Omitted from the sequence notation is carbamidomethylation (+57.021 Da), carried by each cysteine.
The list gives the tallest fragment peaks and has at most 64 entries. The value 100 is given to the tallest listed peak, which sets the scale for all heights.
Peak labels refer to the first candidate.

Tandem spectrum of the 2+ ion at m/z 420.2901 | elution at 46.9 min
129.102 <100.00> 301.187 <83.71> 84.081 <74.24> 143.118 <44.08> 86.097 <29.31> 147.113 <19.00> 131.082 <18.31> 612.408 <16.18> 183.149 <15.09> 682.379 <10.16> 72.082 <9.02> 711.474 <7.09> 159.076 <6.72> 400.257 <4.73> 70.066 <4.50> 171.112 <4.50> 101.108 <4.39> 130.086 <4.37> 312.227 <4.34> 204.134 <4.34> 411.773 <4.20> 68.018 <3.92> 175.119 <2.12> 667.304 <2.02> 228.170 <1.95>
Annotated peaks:
147.113: y1 +K
204.134: y2 +G
301.187: y3 +P
400.257: y4 +V
612.408: y6 +IV
711.474: y7 +V
228.170: b2 +KV
129.102: y1-H2O
130.086: y1-NH3
101.108: a1
411.773: prec-NH3^2
312.227: internal VIV
70.066: imm. P
72.082: imm. V
84.081: imm. K-NH3
86.097: imm. L/I
Rank 1: KVIVVPGK (confidence 0.99)
Modifications: none | Formula: C40H74N10O9 | Calculated monoisotopic mass: 838.5640 Da | Mass error: +1.9 ppm | Explained intensity: 78% | Bond coverage: 6 of 7 | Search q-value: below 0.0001 | Source protein: Leucine--tRNA ligase (leuS, Q88DN1) | Species: Pseudomonas putida

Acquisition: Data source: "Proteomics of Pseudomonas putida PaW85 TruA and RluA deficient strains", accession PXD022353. The sample under study is from Pseudomonas putida KT2440. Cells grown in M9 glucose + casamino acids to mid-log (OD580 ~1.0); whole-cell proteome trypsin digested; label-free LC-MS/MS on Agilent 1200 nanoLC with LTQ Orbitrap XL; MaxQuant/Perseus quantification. Sample details: strain: PaW85 (KT2440 isogenic); material: whole cells; genotype: wild type; medium: M9 glucose + casamino acids; time: mid-log phase. Protease for the digest: trypsin. Mass spectrometer: LTQ Orbitrap XL.